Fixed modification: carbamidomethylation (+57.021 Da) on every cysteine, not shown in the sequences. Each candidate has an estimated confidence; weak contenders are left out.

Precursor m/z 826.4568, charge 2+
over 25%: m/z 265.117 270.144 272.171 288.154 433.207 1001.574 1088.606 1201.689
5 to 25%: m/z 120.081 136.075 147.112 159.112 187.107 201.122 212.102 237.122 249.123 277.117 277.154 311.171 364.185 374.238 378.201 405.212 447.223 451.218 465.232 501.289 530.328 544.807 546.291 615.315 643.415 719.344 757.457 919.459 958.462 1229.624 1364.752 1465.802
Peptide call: SVTYLSPFNLGVQVK
Est. probability: 99%
Competing matches: none
Chemical formula: C77H122N18O22
Matched intensity: 76%
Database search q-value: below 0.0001
From protein: GDSL esterase/lipase (AXG93_1504s1270, A0A176VNT9)
Location: 114-128
Organism: Marchantia polymorpha
Neutral mass: 1650.899 Da
Annotated peaks: y1 (147.11), y3 (374.24), y5 (530.33), y6 (643.42), y7 (757.46), y9 (1001.57), y9++ (501.29), y10 (1088.61), y10++ (544.81), y11 (1201.69), y12 (1364.75), y13 (1465.80), b2 (187.11), b3 (288.15), b4 (451.22), b3-H2O (270.14), b4-H2O (433.21), b5-H2O (546.29), a2 (159.11), VT internal (201.12), TY-CO internal (237.12), TY internal (265.12), YL internal (277.15), VTY internal (364.19), TYL internal (378.20), TYLS internal (465.23), imm(F) (120.08), imm(Y) (136.08)

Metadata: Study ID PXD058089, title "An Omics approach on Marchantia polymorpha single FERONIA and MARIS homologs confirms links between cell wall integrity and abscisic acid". The sample originates from Marchantia polymorpha. Sample details: run type: fraction series; material: thallus with rhizoids; pooled conditions: Tak-1, Tak-2, Mpfer-1, Mpmri-1; extract: strong cation exchange fractionation; fraction: SCX fraction 8. Digestion protease: trypsin. Data were collected with HCD fragmentation on Q Exactive Plus.